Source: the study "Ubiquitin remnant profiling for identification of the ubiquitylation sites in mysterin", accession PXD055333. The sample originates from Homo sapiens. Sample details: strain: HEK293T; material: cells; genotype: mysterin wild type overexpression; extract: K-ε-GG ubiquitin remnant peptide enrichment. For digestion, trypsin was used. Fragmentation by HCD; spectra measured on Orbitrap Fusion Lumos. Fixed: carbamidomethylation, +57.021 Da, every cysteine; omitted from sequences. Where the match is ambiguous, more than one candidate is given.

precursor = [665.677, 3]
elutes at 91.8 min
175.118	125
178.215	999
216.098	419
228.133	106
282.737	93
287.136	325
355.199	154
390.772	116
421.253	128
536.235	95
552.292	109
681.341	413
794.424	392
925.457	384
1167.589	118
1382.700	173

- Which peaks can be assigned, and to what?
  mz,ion
175.12,y1
216.10,b2
228.13,LN internal
287.14,b3
421.25,y3
552.29,y4
681.34,y5
794.42,y6
925.46,y7
1167.59,y8
1382.70,y10

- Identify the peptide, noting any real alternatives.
  TNALNVSQK[+114.0429]MIEMFVR
Match probability: 0.99
Alternatives: none found

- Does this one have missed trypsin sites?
  No, none.